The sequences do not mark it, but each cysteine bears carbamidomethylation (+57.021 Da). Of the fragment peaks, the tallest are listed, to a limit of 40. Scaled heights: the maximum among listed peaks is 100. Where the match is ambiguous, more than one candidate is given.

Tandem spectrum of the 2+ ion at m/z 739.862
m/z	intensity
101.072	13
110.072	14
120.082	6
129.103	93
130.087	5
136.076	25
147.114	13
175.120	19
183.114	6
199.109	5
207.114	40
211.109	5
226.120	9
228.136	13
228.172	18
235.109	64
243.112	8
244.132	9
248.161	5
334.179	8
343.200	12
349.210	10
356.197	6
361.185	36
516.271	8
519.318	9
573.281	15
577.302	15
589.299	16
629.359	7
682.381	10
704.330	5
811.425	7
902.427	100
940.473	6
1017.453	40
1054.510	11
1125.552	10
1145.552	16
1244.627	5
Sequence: AYVKDPTDLDGER
Conf.: almost certain
Elemental formula: C63H99N17O24
Intensity explained: 62%
Bonds covered: 8 of 12
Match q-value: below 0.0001
Organism: Candida albicans
Measured neutral mass: 1477.709 Da
Peaks accounted for: 175.120 (y1), 361.185 (y3), 589.299 (y5), 704.330 (y6), 902.427 (y8), 1017.453 (y9), 1145.552 (y10), 573.281 (y10²⁺), 1244.627 (y11), 235.109 (b2), 334.179 (b3), 577.302 (b5), 207.114 (a2), 199.109 (internal-PT), 228.172 (internal-VK), 244.132 (internal-KD), 343.200 (internal-VKD), 136.076 (imm. Y)

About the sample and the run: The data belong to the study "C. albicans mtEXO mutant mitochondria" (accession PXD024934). Source species: Candida albicans. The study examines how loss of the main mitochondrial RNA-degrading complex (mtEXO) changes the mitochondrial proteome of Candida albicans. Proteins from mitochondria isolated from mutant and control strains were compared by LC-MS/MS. Recorded for this sample: material: isolated mitochondria; extract: FASP trypsin digest. The protease here was trypsin. Mass spectrometer: LTQ Orbitrap Elite. Fragmentation method: HCD.